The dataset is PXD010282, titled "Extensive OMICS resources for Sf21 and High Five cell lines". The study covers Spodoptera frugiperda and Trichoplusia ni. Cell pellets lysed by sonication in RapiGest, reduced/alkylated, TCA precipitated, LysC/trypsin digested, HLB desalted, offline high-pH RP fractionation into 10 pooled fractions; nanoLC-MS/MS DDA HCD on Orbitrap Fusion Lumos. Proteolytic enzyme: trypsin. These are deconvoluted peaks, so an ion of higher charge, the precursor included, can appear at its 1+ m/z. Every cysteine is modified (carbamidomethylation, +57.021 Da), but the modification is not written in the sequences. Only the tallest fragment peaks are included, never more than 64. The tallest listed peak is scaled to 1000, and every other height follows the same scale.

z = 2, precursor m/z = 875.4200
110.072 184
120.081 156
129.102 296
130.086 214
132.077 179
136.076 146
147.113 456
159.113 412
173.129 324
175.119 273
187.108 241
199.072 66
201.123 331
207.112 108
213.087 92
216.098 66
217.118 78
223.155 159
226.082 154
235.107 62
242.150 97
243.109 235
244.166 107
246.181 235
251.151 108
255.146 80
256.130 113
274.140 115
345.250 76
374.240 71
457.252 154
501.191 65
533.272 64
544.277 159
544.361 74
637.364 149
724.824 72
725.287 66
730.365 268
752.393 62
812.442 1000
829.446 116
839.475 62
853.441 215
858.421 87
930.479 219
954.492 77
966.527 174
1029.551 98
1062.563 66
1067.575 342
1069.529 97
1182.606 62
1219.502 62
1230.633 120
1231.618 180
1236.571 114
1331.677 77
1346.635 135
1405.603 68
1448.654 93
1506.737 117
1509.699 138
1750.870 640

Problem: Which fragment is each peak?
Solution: 147.11 y1 +K, 246.18 y2 +V, 345.25 y3 +V, 839.48 y7, 954.49 y8 +D, 1069.53 y9 +D, 1182.61 y10 +L, 187.11 b2 +SV, 274.14 b3 +S, 1405.60 b12, 129.10 y1-H2O, 130.09 y1-NH3, 256.13 b3-H2O, 159.11 a2, 110.07 immonium H, 120.08 immonium F

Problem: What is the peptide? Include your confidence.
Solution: SVSFM(ox)LDDHEEVVVK
Certainty: almost certain, 99%

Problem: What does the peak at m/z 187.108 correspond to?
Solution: For m/z 187.108, the assignment is b2: the first 2 residues (SV), charge 1+.

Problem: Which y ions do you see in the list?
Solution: y1, y2, y3, y7, y8, y9 and y10.